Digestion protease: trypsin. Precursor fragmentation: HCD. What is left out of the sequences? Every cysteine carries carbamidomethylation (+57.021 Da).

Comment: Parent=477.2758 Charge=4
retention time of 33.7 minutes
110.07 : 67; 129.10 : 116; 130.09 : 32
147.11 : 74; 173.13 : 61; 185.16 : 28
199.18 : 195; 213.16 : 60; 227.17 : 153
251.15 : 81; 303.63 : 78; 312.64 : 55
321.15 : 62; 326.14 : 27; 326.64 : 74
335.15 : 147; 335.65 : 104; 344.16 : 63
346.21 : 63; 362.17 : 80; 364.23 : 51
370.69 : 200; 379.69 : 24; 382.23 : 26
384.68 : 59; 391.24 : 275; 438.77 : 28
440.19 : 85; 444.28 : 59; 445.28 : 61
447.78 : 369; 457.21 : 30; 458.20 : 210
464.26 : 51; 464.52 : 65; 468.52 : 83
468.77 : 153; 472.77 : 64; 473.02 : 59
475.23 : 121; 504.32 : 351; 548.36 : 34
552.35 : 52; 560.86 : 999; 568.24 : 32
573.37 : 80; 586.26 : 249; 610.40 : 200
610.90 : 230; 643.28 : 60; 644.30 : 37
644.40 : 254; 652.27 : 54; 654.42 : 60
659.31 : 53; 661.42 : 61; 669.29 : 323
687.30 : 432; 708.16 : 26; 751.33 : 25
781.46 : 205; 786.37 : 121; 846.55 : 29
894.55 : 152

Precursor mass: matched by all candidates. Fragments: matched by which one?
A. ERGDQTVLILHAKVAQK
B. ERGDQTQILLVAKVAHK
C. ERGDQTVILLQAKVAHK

A fits best.

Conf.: 0.99
Ion assignments:
110.07	immonium H
129.10	y1-H2O
130.09	y1-NH3
147.11	y1
185.16	VL-CO internal
199.18	LI-CO internal
213.16	VL internal
227.17	LI internal
251.15	LH internal
326.14	b3-NH3
335.15	b6-H2O++
344.16	b6++
346.21	y3
364.23	ILH internal
384.68	b7-H2O++
391.24	y7++
440.19	b4-H2O
445.28	y4
447.78	y8++
457.21	RGDQ internal
458.20	b4
472.77	prec-H2O++++
473.02	prec-NH3++++
504.32	y9++
552.35	y10-NH3++
560.86	y10++
568.24	b5-H2O
573.37	y5
586.26	b5
610.40	y11++
610.90	y11++ M+1
644.40	y6
659.31	a6
669.29	b6-H2O
687.30	b6
781.46	y7
786.37	b7
894.55	y8